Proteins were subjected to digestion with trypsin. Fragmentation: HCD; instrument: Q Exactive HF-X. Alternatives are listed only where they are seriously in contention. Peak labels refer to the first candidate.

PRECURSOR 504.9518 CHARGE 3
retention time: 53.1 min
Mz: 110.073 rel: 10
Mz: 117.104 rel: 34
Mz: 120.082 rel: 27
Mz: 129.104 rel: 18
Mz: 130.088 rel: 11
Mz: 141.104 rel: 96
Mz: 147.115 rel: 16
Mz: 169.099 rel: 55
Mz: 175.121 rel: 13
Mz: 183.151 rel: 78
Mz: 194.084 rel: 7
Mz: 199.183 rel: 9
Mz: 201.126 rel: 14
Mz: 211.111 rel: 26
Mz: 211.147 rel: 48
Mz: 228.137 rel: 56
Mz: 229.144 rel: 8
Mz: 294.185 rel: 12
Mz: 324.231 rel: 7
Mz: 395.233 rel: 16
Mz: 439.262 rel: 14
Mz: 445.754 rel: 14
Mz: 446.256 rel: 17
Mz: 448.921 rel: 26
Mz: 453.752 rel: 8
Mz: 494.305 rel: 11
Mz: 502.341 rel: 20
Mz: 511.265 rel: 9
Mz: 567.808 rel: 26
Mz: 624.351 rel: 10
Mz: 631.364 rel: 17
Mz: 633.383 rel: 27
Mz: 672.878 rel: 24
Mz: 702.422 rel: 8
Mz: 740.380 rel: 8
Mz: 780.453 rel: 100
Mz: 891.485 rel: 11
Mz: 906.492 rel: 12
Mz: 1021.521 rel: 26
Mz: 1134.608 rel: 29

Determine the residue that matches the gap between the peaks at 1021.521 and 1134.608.
The separation is 113.087, consistent with leucine or isoleucine (L/I) at residue mass 113.084.

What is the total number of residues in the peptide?
Its length is 13 residues.

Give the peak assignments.
147.12,y1 +K
294.19,y2 +F
395.23,y3 +T
494.31,y4 +V
631.36,y5 +H
906.49,y7 +FQ
453.75,y7++
1021.52,y8 +D
511.27,y8++
1134.61,y9 +I
567.81,y9++
624.35,y10++ +I
672.88,y11++ +P
448.92,y11+++
169.10,b2 +PA
129.10,y1-H2O
130.09,y1-NH3
141.10,a2
183.15,int PI-CO
201.13,int VT
211.15,int PI
324.23,int PII
439.26,int PIID
110.07,imm(H)
120.08,imm(F)

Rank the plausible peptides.
PAPIIDFQHVTFK, 99%